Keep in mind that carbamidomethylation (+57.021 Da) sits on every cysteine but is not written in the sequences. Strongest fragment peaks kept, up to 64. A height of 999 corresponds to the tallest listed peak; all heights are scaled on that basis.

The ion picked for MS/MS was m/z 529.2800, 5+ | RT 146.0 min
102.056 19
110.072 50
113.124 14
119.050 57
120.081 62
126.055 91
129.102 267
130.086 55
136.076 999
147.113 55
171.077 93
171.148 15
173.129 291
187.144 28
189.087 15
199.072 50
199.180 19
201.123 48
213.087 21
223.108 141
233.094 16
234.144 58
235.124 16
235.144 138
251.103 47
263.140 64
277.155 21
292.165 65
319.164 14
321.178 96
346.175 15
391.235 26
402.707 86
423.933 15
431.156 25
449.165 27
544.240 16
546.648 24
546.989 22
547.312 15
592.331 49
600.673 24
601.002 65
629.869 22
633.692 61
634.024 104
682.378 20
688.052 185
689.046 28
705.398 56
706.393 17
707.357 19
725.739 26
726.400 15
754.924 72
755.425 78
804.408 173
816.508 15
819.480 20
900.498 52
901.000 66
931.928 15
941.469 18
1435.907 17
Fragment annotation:
147.113: y1 +K
234.144: y2 +S
321.178: y3 +S
592.331: y6 +TGI
707.357: y7 +D
804.408: y8 +P
402.707: y8^2
941.469: y9 +H
755.425: y14^2
546.648: y15^3 +K
901.000: y16^2 +Y
601.002: y16^3
634.024: y17^3 +V
129.102: y1-18
130.086: y1-17
199.072: b2-18
449.165: b4-18
102.056: a1
189.087: a2
173.129: int(SI-28)
201.123: int(SI)
213.087: int(PD)
223.108: int(SY-28)
233.094: int(SY-18)
235.144: int(YV-28)
251.103: int(SY)
263.140: int(YV)
277.155: int(IY)
292.165: int(YK)
391.235: int(VYK)
110.072: imm. H
136.076: imm. Y
ID: ESYSIYVYKVLKQ[Deamidated]VHPDTGISSK, probability 0.75 or ESYSIYVYKVLKQVHPDTGISSK via the M+1 peak, probability 0.25

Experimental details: The sample originates from Homo sapiens. Recorded for this sample: material: peripheral blood mononuclear cells; treatment: inflammatory stimulation plus dexamethasone; extract: nuclear proteins; method: Q Exactive LC-MS/MS. The peptides result from digestion with trypsin. Fragment ions were generated by HCD.